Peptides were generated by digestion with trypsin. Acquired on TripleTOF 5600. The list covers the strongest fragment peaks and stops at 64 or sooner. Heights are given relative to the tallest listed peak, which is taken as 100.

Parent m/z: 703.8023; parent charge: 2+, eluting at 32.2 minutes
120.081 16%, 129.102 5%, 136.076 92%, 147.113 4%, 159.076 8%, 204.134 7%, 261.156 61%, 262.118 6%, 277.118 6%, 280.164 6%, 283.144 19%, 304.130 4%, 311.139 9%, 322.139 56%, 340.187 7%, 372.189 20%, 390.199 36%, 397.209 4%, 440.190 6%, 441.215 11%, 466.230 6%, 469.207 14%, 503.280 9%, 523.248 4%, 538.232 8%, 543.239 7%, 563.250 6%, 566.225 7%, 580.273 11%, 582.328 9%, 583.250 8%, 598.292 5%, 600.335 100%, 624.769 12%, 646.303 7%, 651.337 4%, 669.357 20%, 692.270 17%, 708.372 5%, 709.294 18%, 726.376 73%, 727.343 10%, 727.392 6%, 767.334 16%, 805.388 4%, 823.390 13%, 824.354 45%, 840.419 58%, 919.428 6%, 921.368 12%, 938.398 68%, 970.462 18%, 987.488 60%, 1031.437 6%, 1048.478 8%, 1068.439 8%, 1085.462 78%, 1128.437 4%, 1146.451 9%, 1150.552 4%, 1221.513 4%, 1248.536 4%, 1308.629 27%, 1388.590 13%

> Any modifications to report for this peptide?
Yes, record phosphorylation on S7.

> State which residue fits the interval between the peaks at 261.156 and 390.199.
Gap 129.043: glutamate (E), residue mass 129.043.

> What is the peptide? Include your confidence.
- TGYFNGS(ph)PLEGGK [0.99]

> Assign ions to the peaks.
147.113: y(1)
204.134: y(2)
261.156: y(3)
390.199: y(4)
503.280: y(5)
600.335: y(6)
767.334: y(7)
824.354: y(8)
938.398: y(9)
1085.462: y(10)
543.239: y(10) 2+
1248.536: y(11)
624.769: y(11) 2+
159.076: b(2)
322.139: b(3)
469.207: b(4)
583.250: b(5)
1146.451: b(10)
129.102: y(1)-H2O
372.189: y(4)-H2O
582.328: y(6)-H2O
669.357: y(7)-H3PO4
726.376: y(8)-H3PO4
840.419: y(9)-H3PO4
921.368: y(9)-NH3
987.488: y(10)-H3PO4
1068.439: y(10)-NH3
1150.552: y(11)-H3PO4
304.130: b(3)-H2O
566.225: b(5)-NH3
709.294: b(7)-H3PO4
919.428: b(9)-H3PO4
1048.478: b(10)-H3PO4
1128.437: b(10)-H2O
441.215: a(4)
262.118: internal-FN
283.144: internal-YF-CO
311.139: internal-YF
340.187: internal-PLE
397.209: internal-PLEG
120.081: F immonium
136.076: Y immonium

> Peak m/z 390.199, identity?
m/z 390.199 is assigned as y(4), that is, the last 4 residues (EGGK), charge 1+.